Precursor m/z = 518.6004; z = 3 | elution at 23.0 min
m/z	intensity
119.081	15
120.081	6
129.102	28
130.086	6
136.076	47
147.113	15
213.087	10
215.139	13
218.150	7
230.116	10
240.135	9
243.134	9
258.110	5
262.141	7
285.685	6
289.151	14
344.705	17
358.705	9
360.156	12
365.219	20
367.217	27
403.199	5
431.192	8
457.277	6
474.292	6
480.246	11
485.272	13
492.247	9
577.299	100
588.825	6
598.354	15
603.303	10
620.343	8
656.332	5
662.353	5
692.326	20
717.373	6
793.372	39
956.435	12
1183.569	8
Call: IEKNLYTDPDFAK
P(correct): 99%
Also possible: -
Chemical formula: C71H108N16O23
Error: +1.3 ppm
Observed mass: 1552.779 Da
Assigned peaks:
119.081	15	?
120.081	6	F immonium
129.102	28	y1-18
130.086	6	y1-17
136.076	47	Y immonium
147.113	15	y1
213.087	10	DP internal
215.139	13	a2
218.150	7	y2
230.116	10	?
240.135	9	?
243.134	9	b2
258.110	5	?
262.141	7	?
285.685	6	?
289.151	14	y5^2
344.705	17	?
358.705	9	?
360.156	12	PDF internal
365.219	20	y3
367.217	27	?
403.199	5	?
431.192	8	PDFA internal
457.277	6	a4
474.292	6	?
480.246	11	y4
485.272	13	b4
492.247	9	NLYT internal
577.299	100	y5
588.825	6	?
598.354	15	b5
603.303	10	?
620.343	8	?
656.332	5	y11^2
662.353	5	?
692.326	20	y6
717.373	6	?
793.372	39	y7
956.435	12	y8
1183.569	8	y10

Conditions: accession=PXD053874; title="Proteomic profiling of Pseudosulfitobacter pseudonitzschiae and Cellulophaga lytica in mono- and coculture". Species listed for the study: Cellulophaga lytica and Pseudosulfitobacter pseudonitzschiae. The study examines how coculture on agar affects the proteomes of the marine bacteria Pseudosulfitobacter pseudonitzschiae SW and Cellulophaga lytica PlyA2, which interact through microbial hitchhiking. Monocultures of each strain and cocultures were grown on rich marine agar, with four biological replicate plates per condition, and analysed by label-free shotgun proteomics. Experimental condition: material: cells from agar colonies; medium: RMAR agar (1.2% agar). The proteins had been digested by trypsin. Which instrument and fragmentation? Orbitrap Exploris 480 and HCD.